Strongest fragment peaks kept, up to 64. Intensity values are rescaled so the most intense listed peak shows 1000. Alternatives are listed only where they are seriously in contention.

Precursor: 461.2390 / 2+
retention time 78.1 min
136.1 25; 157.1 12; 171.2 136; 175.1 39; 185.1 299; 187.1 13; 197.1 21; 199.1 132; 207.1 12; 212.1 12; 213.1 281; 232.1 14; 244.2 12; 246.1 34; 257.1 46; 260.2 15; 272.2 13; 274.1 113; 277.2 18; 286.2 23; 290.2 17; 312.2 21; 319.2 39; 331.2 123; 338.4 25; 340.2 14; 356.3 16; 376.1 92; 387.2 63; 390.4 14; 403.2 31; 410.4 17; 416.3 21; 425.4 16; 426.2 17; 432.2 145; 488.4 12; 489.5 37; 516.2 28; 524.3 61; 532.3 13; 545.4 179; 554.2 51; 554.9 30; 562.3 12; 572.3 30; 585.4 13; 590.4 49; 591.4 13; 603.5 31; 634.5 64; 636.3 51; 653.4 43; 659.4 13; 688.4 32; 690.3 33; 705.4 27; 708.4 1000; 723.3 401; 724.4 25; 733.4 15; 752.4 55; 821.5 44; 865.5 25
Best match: VVSWMSGR
Match probability: 0.95
Mods: none; Molecular formula: C40H64N12O11S; Mass error: +10.4 ppm; Intensity explained: 24%; Backbone bonds with an ion: 5 of 7; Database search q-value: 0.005; Measured neutral mass: 920.463 Da; Residues whose order the peaks leave open: W4-M5
Peaks accounted for:
136.1 25 ?; 157.1 12 ?; 171.2 136 a(2); 175.1 39 y(1); 185.1 299 ?; 187.1 13 ?; 197.1 21 ?; 199.1 132 b(2); 207.1 12 ?; 212.1 12 ?; 213.1 281 ?; 232.1 14 ?; 244.2 12 ?; 246.1 34 ?; 257.1 46 ?; 260.2 15 ?; 272.2 13 ?; 274.1 113 ?; 277.2 18 ?; 286.2 23 b(3); 290.2 17 ?; 312.2 21 ?; 319.2 39 y(3); 331.2 123 ?; 338.4 25 ?; 340.2 14 ?; 356.3 16 ?; 376.1 92 ?; 387.2 63 ?; 390.4 14 ?; 403.2 31 ?; 410.4 17 ?; 416.3 21 ?; 425.4 16 ?; 426.2 17 ?; 432.2 145 y(4)-H2O; 488.4 12 ?; 489.5 37 ?; 516.2 28 ?; 524.3 61 ?; 532.3 13 ?; 545.4 179 ?; 554.2 51 ?; 554.9 30 ?; 562.3 12 ?; 572.3 30 ?; 585.4 13 ?; 590.4 49 ?; 591.4 13 ?; 603.5 31 ?; 634.5 64 ?; 636.3 51 y(5); 653.4 43 ?; 659.4 13 ?; 688.4 32 ?; 690.3 33 b(6); 705.4 27 y(6)-H2O; 708.4 1000 ?; 723.3 401 y(6); 724.4 25 y(6) M+1; 733.4 15 ?; 752.4 55 ?; 821.5 44 ?; 865.5 25 ?

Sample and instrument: Sample from Leishmania donovani. Experimental condition: strain: HU3; material: promastigote cells; time: mid-logarithmic growth phase; medium: RPMI with 10% fetal bovine serum and hemin. The enzyme used for digestion was trypsin. MS used: LTQ Orbitrap Velos. Low-resolution MS/MS; allow 0.5 m/z on fragment masses.